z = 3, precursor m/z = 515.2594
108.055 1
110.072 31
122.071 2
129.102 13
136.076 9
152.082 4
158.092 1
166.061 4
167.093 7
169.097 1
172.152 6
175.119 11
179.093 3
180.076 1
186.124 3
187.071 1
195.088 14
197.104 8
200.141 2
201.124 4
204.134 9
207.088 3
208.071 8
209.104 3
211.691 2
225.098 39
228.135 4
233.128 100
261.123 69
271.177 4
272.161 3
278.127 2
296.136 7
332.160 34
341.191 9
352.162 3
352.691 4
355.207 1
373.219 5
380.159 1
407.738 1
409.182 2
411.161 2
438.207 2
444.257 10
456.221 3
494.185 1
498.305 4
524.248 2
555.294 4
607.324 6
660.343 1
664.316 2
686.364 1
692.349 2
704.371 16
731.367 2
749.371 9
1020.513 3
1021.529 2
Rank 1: SHAN[Deamidated]IGTIGHVDHGK (0.99)
Modified residues: deamidation on N4
Cleavages seen: 10 of 14
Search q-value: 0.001
Protein's organism: Bacillus subtilis
Peak labels: 225.098 is b2, 110.072 is H immonium, 129.102 is y1-H2O, 341.191 is y3, 204.134 is y2, 749.371 is y7, 197.104 is a2, 296.136 is b3, 555.294 is y5, 186.124 is y2-H2O, 207.088 is b2-H2O, 352.162 is internal HVD, 272.161 is internal IGT, 456.221 is y4, 524.248 is b5, 411.161 is b4, 438.207 is y4-H2O, 409.182 is internal GHVD, 278.127 is b3-H2O, 692.349 is y6, 660.343 is y13++

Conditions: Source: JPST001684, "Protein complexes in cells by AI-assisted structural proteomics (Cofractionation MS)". The material is from Bacillus subtilis subsp. subtilis str. 168. Sample conditions: strain: 168. Proteolytic enzyme: trypsin. Spectrometer: Q Exactive.